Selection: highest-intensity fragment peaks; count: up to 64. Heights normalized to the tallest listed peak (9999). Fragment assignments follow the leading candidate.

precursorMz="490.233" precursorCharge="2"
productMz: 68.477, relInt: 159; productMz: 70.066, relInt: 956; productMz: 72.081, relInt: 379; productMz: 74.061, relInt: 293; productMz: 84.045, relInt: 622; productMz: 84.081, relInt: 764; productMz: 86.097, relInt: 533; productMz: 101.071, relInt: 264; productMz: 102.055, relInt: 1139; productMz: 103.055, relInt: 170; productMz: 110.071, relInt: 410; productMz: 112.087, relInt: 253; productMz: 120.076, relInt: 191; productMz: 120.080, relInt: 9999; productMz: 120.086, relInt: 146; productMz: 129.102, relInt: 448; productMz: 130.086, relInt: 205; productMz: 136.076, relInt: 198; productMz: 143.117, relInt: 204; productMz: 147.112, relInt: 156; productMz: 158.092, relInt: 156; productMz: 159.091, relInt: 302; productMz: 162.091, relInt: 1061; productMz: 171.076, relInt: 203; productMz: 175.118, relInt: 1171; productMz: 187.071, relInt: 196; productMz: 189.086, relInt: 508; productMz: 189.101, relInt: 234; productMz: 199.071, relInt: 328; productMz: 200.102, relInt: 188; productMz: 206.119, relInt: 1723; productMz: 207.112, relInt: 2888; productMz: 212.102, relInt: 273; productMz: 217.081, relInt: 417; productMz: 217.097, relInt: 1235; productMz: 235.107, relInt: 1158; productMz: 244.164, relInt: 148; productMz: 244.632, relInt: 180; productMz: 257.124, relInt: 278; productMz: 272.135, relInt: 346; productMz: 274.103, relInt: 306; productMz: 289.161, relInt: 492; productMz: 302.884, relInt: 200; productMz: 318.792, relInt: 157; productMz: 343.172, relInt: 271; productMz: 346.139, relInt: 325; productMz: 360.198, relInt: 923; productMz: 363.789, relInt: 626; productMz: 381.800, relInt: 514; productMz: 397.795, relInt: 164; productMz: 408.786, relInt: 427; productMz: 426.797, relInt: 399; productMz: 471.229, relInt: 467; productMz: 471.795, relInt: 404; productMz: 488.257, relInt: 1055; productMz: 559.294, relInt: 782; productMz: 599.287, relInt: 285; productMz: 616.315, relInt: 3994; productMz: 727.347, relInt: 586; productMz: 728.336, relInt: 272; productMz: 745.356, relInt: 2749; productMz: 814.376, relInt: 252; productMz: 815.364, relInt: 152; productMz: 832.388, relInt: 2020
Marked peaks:
mz,ion
175.118,y1
289.161,y2
360.198,y3
488.257,y4
244.632,y4^2+
559.294,y5
616.315,y6
745.356,y7
832.388,y8
235.107,b2
158.092,y1-17
272.135,y2-17
343.172,y3-17
471.229,y4-17
599.287,y6-17
727.347,y7-18
728.336,y7-17
814.376,y8-18
815.364,y8-17
217.097,b2-18
346.139,b3-18
207.112,a2
187.071,internal-EG
189.086,internal-SE-28
199.071,internal-SE-18
200.102,internal-AQ
217.081,internal-SE
257.124,internal-GAQ
274.103,internal-SEG
84.045,immonium E-18
101.071,immonium Q
102.055,immonium E
112.087,immonium R-17
120.080,immonium F
Assignment: FSEGAQANR (prob. 99%)
Modifications: none
Monoisotopic mass: 978.4519 Da
Matched intensity: 75%
Bond coverage: 8 of 8
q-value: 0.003
Protein's organism: Mus musculus
Cleavage: one end was not made by the enzyme

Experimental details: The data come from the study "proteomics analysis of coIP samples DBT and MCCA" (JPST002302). The sample is from Mus musculus. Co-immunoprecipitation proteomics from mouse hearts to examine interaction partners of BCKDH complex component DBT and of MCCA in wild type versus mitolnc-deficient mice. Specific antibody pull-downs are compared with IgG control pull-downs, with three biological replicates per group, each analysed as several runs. Recorded for this sample: genotype: wild type; treatment: anti-MCCA antibody pull-down. Digestion enzyme: trypsin. Which instrument and fragmentation? Q Exactive and HCD.